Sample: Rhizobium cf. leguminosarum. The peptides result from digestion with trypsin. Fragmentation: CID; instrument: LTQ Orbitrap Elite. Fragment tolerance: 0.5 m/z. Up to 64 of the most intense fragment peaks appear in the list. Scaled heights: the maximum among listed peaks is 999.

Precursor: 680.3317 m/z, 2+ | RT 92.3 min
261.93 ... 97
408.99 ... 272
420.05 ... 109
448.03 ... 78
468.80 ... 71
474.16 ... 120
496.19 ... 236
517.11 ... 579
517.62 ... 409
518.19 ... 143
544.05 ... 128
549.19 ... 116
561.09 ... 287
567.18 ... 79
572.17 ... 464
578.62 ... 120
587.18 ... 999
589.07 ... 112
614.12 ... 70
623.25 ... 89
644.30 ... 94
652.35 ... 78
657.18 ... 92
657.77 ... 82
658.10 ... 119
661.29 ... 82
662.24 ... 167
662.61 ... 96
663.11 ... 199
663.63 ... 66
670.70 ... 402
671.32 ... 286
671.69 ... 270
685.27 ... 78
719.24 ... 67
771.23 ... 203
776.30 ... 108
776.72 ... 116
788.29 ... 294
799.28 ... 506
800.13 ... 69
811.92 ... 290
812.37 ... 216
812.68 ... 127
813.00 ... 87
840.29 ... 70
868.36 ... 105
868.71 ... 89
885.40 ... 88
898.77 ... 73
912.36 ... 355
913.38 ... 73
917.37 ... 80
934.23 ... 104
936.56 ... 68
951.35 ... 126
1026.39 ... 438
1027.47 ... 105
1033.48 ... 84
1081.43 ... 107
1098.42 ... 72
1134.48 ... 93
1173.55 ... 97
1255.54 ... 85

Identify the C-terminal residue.
Lysine (K).

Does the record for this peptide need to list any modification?
No, there is none to report.

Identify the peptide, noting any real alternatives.
DAFNLNIYFDK
Assignment confidence: confident
Other candidates: -

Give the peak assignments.
| m/z | ion |
|---|---|
| 587.18 | y9++ |
| 799.28 | y6 |
| 572.17 | y4 |
| 1026.39 | y8 |
| 912.36 | y7 |
| 788.29 | b7 |
| 561.09 | b5 |
| 671.32 | precursor-H2O++ |
| 408.99 | y3 |
| 771.23 | b7-NH3 |
| 544.05 | b5-NH3 |
| 951.35 | b8 |
| 658.10 | b6-NH3 |
| 420.05 | a4 |
| 1081.43 | b9-NH3 |
| 1027.47 | y8 iso1 |
| 934.23 | b8-NH3 |
| 261.93 | y2 |
| 1173.55 | y9 |
| 657.18 | b6-H2O |
| 448.03 | b4 |
| 685.27 | y5 |
| 913.38 | y7 iso1 |
| 1098.42 | b9 |
| 800.13 | y6 iso1 |

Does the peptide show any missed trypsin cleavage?
No site was missed.

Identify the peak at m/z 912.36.
The peak at m/z 912.36 is assigned to y7, which represents the last 7 residues (LNIYFDK), charge 1+.

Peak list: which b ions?
b4, b5, b7, b8 and b9.

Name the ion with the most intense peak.
m/z 587.18 is labelled y9++, which refers to the last 9 residues (FNLNIYFDK), charge 2+.